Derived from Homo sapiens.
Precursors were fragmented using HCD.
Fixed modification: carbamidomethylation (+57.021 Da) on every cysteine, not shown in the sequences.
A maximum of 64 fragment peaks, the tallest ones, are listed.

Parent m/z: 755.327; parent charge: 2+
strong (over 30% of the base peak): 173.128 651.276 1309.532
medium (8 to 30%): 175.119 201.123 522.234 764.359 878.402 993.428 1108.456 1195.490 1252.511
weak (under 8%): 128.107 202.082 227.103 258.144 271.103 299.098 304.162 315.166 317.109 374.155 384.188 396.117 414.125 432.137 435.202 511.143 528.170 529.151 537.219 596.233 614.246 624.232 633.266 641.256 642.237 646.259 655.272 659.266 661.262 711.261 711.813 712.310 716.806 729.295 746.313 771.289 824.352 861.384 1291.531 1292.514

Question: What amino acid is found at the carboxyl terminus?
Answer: Arginine, i.e. R.

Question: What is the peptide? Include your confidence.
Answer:
#1 SIGGSDDNIESMER: near certain, 99%

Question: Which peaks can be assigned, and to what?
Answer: a2 at 173.128, y1 at 175.119, b2 at 201.123, internal GGS at 202.082, b3 at 258.144, y2 at 304.162, b4 at 315.166, internal GGSD at 317.109, b5-H2O at 384.188, internal SDDN at 432.137, y3 at 435.202, y4 at 522.234, b7-H2O at 614.246, y5-H2O at 633.266, y12-H2O^2 at 646.259, y5 at 651.276, y12^2 at 655.272, y13^2 at 711.813, y13^2 M+1 at 712.310, y6 at 764.359, y7-NH3 at 861.384, y7 at 878.402, y8 at 993.428, y9 at 1108.456, y10 at 1195.490, y11 at 1252.511, y12-H2O at 1291.531, y12-NH3 at 1292.514, y12 at 1309.532

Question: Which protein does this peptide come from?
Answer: Kelch-like protein 36 (KLHL36, Q8N4N3), residues 497 to 510.

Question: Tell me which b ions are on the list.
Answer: b2, b3 and b4.